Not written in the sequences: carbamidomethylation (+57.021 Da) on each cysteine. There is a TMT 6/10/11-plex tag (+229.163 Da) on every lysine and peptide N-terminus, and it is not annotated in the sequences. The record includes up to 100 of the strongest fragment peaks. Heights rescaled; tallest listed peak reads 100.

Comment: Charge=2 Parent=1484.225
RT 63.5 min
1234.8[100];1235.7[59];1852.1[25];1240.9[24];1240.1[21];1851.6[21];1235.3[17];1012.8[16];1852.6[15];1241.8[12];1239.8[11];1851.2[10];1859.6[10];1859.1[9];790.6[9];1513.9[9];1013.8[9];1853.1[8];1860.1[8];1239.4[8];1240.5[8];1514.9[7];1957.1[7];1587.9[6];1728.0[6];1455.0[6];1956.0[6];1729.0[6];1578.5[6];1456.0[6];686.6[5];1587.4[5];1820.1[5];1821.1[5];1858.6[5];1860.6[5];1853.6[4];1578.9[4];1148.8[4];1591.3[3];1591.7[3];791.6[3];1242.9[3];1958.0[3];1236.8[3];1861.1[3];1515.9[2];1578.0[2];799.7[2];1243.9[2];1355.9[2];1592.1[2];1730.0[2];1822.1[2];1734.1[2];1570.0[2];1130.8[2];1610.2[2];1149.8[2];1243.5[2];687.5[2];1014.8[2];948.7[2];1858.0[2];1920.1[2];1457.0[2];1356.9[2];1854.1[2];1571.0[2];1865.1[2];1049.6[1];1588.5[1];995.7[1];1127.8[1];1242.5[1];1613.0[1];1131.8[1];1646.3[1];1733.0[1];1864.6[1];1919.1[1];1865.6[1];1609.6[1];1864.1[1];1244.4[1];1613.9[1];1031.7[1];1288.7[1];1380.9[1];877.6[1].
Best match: YPNADSATVSYDVDLDNVLPEWVR
Confidence in the match: firm, 99%
Alternatives: none close
Modified residues: only the fixed ones; Formula: C130[13C]4H200N31[15N]O44; Backbone bonds with an ion: 9 of 23; Measured neutral mass: 2966.435 Da; Termini: one end was not made by the enzyme; Residues whose order the peaks leave open: Y1-P2, N3-D5, S6-V9, S10-D12, L15-D16, N17-V18, P20-R24
Interpreted peaks:
m/z 686.6: y(5)
m/z 799.7: y(6) +L
m/z 1012.8: y(8) +NV
m/z 1240.9: y(10) +LD
m/z 1355.9: y(11) +D
m/z 1455.0: y(12) +V
m/z 1820.1: y(15) +SYD
m/z 1239.8: y(22)^2
m/z 790.6: b(5)
m/z 1148.8: b(9)
m/z 1513.9: b(12) +SYD
m/z 1728.0: b(14) +VD
m/z 1956.0: b(16) +LD
m/z 687.5: y(5) M+1
m/z 791.6: b(5) M+1
m/z 1013.8: y(8) M+1
m/z 1149.8: b(9) M+1
m/z 1241.8: y(10) M+1
m/z 1356.9: y(11) M+1
m/z 1456.0: y(12) M+1
m/z 1514.9: b(12) M+1
m/z 1729.0: b(14) M+1
m/z 1821.1: y(15) M+1
m/z 1957.1: b(16) M+1

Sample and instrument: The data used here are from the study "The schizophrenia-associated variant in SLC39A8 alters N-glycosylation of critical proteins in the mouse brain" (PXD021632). The study asks whether the schizophrenia-associated A391T variant of the manganese transporter SLC39A8 changes protein N-glycosylation in the brain, using homozygous knock-in mice compared with wild type. Cortex N-glycopeptides from several mice were enriched, TMT-labelled, pooled and fractionated by high-pH reversed phase. These runs are fractions of one multiplexed pool. Sample details: organism: Mus musculus; material: cerebral cortex; time: adult; extract: N-glycopeptides (HILIC and multi-lectin enrichment, PNGase F deglycosylated); fraction: 8. For digestion, trypsin was used. The instrument was Orbitrap Fusion Lumos, and the fragmentation method was CID. Fragment tolerance: 0.5 m/z.